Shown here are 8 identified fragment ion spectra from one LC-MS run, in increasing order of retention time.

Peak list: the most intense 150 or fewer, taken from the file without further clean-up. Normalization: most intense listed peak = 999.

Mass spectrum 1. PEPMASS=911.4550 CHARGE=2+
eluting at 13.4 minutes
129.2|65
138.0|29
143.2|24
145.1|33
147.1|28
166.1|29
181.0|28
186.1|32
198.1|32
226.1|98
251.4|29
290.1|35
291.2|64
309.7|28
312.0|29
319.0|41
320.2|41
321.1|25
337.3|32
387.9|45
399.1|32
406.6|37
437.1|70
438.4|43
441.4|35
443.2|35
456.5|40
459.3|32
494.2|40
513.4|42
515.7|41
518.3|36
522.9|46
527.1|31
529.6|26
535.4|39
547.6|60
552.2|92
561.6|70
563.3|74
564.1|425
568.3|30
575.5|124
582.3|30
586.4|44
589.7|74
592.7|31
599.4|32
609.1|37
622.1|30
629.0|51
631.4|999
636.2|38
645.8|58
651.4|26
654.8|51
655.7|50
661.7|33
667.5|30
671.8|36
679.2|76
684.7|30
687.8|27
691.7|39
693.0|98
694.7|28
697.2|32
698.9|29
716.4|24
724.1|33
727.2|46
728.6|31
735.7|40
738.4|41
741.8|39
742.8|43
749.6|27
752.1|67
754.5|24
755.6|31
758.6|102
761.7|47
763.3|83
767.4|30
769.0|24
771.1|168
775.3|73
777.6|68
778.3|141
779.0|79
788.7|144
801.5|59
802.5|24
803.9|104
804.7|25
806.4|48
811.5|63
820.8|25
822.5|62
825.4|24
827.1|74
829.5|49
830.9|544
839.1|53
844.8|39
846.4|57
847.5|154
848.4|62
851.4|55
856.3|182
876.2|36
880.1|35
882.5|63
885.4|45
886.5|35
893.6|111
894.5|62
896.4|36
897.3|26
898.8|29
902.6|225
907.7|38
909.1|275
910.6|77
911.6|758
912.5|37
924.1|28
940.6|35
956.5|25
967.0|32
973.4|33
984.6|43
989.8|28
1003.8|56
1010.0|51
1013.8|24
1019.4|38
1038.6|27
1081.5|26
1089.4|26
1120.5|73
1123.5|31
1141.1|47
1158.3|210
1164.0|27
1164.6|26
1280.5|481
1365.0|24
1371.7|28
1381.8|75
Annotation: y1 (147.1), y3 (291.2), y4 (438.4), y5 (552.2), y6 (651.4), y7 (738.4), y8 (825.4), y9 (882.5), y11 (1120.5), b9 (940.6), b14²⁺ (693.0), b3-H2O (320.2), precursor-H2O²⁺ (902.6)
Candidate: LSHGGHLTHGSSVNFSGK
Confidence in the match: strong
Explained intensity: 8%; Bonds covered: 9 of 17; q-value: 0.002

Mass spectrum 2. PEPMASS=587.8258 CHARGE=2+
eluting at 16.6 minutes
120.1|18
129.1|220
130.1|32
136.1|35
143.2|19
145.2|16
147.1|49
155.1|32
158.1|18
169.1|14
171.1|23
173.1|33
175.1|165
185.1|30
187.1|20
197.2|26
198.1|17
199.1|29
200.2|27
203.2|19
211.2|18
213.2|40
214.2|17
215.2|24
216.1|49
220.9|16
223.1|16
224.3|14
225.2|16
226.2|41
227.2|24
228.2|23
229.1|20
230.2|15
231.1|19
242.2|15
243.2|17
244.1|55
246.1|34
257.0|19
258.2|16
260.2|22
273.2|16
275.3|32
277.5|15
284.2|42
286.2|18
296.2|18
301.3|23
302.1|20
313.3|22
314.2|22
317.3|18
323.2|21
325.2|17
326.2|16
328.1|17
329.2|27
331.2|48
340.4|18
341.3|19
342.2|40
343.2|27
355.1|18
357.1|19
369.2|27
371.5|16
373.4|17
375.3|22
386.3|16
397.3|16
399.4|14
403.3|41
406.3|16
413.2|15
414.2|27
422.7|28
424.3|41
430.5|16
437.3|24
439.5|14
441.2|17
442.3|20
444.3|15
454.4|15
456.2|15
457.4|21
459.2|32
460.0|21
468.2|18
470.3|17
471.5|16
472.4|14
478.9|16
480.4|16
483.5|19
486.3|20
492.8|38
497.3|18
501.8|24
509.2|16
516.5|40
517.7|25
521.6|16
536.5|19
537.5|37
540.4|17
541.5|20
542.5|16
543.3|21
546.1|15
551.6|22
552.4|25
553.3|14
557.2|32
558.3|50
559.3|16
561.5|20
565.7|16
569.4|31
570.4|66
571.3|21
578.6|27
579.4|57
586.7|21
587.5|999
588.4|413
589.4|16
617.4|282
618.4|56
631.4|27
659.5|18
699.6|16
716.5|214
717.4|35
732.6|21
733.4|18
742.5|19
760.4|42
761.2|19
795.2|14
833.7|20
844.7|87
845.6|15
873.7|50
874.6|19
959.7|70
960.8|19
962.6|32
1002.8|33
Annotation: y1 (175.1), y3 (403.3), y4 (516.5), y5 (617.4), y6 (716.5), y7 (844.7), y8 (959.7), y9²⁺ (537.5), b2 (216.1), b3 (331.2), b4 (459.2), b5 (558.3), b6 (659.5), y2-NH3 (273.2), y3-NH3 (386.3), b2-NH3 (199.1), b3-NH3 (314.2), b4-H2O (441.2), b4-NH3 (442.3), b5-H2O (540.4), a6 (631.4), b5+i (559.3), y5+i (618.4), y6+i (717.4), y7+i (845.6), y8+i (960.8)
Candidate: TNDKVTIIDR
Confidence in the match: very strong
Explained intensity: 25%; Bonds covered: 8 of 9; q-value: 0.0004

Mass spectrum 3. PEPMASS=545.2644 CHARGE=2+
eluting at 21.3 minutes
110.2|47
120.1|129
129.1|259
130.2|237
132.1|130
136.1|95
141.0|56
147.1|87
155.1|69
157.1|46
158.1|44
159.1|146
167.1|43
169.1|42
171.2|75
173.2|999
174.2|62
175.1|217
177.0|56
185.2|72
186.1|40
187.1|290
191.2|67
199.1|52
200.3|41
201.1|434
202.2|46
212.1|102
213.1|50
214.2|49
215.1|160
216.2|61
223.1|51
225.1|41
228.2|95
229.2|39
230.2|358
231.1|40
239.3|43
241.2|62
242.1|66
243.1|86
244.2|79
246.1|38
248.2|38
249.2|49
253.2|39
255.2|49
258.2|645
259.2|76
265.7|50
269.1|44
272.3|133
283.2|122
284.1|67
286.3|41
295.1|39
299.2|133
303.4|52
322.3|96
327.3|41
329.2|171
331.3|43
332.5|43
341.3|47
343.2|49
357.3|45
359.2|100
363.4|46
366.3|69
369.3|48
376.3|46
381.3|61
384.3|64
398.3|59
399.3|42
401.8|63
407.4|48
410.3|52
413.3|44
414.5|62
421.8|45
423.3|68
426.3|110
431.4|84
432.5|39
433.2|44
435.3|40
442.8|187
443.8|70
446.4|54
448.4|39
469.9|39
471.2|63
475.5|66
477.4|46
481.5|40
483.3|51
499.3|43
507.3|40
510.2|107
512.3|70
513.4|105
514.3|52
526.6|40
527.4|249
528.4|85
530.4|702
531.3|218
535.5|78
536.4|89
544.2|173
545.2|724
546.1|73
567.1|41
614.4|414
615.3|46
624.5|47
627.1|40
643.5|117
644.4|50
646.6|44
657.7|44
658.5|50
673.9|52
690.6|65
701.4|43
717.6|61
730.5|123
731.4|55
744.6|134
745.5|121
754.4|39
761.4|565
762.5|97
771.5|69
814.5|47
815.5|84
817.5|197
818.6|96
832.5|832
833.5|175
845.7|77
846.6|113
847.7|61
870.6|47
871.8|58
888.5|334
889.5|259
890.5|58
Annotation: y1 (175.1), y4 (426.3), y5 (527.4), y6 (614.4), y7 (761.4), y8 (832.5), b2 (258.2), b3 (329.2), a2 (230.2), precursor-H2O²⁺ (536.4), H immonium (110.2), F immonium (120.1), W immonium (159.1), y5+i (528.4), y6+i (615.3), y7+i (762.5), y8+i (833.5)
Candidate: AWAFSTGGHR
Confidence in the match: very strong
Explained intensity: 26%; Bonds covered: 6 of 9; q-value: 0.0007

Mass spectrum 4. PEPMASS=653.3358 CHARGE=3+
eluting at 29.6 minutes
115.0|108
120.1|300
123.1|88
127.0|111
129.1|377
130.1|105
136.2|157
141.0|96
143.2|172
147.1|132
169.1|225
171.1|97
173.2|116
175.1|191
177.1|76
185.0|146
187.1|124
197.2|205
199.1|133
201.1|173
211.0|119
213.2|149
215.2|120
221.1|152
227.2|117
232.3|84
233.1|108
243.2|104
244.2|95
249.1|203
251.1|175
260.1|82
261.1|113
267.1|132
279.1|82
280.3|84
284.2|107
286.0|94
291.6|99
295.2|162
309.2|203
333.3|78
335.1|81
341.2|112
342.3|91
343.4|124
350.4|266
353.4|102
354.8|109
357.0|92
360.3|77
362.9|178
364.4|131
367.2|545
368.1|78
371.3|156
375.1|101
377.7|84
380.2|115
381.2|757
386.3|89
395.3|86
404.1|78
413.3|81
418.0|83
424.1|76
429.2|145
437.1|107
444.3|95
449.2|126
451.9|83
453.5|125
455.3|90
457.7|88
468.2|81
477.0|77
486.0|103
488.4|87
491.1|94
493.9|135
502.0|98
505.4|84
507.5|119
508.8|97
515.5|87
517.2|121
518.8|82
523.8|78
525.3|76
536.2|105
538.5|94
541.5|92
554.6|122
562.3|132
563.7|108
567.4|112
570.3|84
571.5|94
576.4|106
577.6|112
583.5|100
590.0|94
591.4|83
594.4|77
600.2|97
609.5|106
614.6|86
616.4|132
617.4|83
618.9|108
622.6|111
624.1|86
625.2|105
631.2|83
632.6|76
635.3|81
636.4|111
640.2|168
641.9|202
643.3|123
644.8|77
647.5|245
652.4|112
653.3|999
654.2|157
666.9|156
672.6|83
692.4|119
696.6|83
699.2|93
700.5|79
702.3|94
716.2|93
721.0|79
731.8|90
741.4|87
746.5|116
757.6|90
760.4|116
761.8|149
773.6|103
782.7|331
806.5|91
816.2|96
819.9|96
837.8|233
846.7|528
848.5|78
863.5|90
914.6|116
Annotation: y1 (175.1), y3 (444.3), y6 (741.4), y12²⁺ (696.6), y14²⁺ (782.7), y15²⁺ (846.7), b2 (267.1), b11²⁺ (609.5), a3 (367.2), precursor-H2O³⁺ (647.5), F immonium (120.1)
Candidate: EHQTALFSATMPEAIRR
Confidence in the match: strong
Explained intensity: 13%; Bonds covered: 6 of 16; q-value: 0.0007

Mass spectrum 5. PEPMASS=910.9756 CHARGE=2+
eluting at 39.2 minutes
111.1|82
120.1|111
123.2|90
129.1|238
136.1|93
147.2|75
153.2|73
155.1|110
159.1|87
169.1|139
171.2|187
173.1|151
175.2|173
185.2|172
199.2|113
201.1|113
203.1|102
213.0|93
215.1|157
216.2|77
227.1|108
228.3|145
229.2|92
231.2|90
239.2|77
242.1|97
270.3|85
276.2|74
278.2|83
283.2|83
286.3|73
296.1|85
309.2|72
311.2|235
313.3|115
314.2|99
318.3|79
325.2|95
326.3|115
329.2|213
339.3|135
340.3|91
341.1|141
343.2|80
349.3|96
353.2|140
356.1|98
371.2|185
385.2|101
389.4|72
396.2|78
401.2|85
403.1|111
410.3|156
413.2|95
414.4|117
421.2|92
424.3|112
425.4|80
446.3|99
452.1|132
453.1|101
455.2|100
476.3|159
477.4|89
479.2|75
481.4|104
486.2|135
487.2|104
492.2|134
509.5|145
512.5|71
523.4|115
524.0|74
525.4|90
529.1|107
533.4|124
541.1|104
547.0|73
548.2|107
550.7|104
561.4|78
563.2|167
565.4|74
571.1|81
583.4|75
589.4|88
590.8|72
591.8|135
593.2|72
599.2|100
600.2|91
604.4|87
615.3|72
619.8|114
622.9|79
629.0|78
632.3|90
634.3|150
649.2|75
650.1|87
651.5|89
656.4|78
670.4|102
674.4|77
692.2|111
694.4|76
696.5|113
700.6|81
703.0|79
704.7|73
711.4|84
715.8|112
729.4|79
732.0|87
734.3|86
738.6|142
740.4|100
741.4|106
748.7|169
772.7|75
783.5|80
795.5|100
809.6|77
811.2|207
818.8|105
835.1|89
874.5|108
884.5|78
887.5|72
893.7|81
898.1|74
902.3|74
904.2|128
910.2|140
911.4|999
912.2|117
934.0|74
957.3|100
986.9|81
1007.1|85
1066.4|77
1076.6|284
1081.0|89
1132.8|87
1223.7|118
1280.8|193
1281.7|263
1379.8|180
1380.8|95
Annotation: y1 (147.2), y2 (276.2), y3 (389.4), y4 (476.3), y5 (589.4), y8 (874.5), y10 (1076.6), y11 (1223.7), y12 (1280.8), y13 (1379.8), b2 (171.2), b4 (329.2), y1-H2O (129.1), b2-H2O (153.2), b4-H2O (311.2), b5-H2O (424.3), b6-H2O (523.4), F immonium (120.1), y13+i (1380.8)
Candidate: LGASIVGFSDGNNISLEK
Confidence in the match: very strong
Explained intensity: 16%; Bonds covered: 12 of 17; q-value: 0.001

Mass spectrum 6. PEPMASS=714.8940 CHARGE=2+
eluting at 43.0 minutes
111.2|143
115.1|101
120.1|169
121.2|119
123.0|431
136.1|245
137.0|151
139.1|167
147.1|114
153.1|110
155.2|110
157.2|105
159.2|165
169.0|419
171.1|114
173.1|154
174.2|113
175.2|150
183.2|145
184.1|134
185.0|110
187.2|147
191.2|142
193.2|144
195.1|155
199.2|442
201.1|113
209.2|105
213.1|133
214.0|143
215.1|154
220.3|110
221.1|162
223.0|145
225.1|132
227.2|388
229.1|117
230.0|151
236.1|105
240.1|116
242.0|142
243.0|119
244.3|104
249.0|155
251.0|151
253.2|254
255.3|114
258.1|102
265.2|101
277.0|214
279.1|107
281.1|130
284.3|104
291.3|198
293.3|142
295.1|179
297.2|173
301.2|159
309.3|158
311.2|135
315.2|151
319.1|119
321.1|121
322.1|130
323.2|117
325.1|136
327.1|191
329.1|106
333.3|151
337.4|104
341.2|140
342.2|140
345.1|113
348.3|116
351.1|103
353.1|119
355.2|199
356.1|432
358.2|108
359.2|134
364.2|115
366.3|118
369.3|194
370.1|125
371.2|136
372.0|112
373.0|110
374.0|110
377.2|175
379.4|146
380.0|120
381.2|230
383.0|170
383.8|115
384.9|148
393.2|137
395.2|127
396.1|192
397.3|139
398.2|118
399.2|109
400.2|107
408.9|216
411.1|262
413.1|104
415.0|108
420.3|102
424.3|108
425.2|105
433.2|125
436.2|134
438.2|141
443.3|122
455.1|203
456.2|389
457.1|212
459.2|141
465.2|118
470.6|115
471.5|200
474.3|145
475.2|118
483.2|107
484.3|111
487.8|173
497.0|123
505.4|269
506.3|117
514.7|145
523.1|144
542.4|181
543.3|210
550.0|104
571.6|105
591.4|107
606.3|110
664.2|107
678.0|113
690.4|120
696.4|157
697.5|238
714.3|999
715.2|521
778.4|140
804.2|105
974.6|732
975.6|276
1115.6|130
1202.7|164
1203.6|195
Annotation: y1 (175.2), y3 (345.1), y5 (606.3), y7 (778.4), y9 (974.6), y11 (1202.7), b2 (227.2), b3 (356.1), y4-H2O (474.3), b7-H2O (690.4), a2 (199.2), F immonium (120.1), y9+i (975.6)
Candidate: ILEVPVGDNFLGR
Confidence in the match: strong
Explained intensity: 14%; Bonds covered: 7 of 12; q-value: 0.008

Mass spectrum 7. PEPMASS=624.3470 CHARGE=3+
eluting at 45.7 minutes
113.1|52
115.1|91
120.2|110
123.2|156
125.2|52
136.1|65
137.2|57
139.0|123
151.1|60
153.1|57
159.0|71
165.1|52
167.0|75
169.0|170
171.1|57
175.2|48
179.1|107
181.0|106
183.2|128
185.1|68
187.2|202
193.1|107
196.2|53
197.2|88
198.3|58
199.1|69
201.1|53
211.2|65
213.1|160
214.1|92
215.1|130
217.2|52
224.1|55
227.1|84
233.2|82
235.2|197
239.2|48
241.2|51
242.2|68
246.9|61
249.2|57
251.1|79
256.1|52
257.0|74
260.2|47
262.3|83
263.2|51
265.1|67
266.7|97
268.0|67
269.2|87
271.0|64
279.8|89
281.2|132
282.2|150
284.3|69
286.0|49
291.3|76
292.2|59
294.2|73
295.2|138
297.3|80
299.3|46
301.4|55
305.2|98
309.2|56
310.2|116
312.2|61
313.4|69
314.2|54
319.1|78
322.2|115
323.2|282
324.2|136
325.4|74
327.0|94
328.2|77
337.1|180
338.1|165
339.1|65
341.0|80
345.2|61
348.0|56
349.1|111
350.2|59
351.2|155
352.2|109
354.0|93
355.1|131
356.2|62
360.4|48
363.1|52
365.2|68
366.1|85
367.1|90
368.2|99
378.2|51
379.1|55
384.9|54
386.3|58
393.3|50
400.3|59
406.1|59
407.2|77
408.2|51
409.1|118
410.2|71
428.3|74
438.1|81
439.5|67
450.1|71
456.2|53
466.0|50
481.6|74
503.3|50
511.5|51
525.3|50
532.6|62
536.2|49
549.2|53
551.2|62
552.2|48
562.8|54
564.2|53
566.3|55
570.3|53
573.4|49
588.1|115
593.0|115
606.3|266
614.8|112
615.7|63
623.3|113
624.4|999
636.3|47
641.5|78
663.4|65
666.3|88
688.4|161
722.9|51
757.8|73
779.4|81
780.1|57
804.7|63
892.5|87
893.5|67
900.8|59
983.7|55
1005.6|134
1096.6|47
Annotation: y1 (175.2), y6 (688.4), y10²⁺ (593.0), y12²⁺ (722.9), b2 (215.1), a2 (187.2), F immonium (120.2), Y immonium (136.1)
Candidate: DVVIYPHM[Oxidation]VIPLFVGR
Confidence in the match: strong
Explained intensity: 7%; Bonds covered: 5 of 15; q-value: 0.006

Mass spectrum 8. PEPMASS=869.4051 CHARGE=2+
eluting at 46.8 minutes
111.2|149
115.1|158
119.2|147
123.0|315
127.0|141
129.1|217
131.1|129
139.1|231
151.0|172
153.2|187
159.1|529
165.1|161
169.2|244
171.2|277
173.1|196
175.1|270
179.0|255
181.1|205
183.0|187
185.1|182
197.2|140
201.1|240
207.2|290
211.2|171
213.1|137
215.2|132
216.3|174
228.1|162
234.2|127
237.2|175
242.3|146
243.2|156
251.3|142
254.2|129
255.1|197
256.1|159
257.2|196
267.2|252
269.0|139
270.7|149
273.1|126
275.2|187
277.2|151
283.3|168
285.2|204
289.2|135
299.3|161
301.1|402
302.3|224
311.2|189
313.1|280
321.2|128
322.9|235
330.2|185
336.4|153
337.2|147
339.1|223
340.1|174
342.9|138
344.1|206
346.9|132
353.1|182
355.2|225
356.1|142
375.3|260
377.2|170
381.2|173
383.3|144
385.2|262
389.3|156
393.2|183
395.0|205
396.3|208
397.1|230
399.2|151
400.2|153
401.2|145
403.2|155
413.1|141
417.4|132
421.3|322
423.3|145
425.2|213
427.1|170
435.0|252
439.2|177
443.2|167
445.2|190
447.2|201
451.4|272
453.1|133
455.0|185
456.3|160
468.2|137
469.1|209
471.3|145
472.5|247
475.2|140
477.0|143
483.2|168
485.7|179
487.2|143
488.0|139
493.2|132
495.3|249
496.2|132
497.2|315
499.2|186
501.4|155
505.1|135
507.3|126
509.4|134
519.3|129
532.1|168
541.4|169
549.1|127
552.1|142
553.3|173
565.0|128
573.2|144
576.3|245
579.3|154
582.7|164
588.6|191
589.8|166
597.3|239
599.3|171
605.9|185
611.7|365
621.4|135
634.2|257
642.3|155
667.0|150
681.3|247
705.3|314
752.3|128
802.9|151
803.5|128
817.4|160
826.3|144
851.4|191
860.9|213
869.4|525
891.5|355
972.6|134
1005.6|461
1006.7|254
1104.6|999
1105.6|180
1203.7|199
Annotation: y1 (175.1), y2 (289.2), y4 (447.2), y5 (576.3), y6 (705.3), y7 (891.5), y8 (1005.6), y9 (1104.6), y10 (1203.7), b3 (421.3), b5 (634.2), b3-H2O (403.2), a2 (207.2), a3 (393.2), a4 (507.3), W immonium (159.1), y8+i (1006.7), y9+i (1105.6)
Candidate: SFWNVVNWEEASNR
Confidence in the match: very strong
Explained intensity: 19%; Bonds covered: 10 of 13; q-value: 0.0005

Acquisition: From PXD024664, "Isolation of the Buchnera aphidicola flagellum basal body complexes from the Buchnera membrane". Organism(s): Buchnera aphidicola str. APS (Acyrthosiphon pisum). Tests a procedure to isolate flagellum basal body complexes from the membrane of the aphid endosymbiont Buchnera aphidicola. Samples were taken at five successive purification steps (lysate, pH 10, first spin, third spin, final pellet) and analysed by proteomics to follow the enrichment of flagellum-related proteins. Buchnera cells isolated from pea aphids, lysed (lysozyme, EDTA, Triton, DNase), pH 10, 5000g spins, 30,000g pellet in TET buffer; SDS-PAGE bands excised; C18 nanoLC-MS/MS on Orbitrap Fusion, HCD; SEQUEST/Proteome Discoverer. Conditions of this sample: strain: APS (symbiont of Acyrthosiphon pisum); material: Buchnera cells isolated from pea aphids; host: Acyrthosiphon pisum line LSR1, 4th instar. The proteins underwent trypsin digestion. Measurements were performed with Orbitrap Fusion as the instrument. Low-resolution MS/MS; allow 0.5 m/z on fragment masses.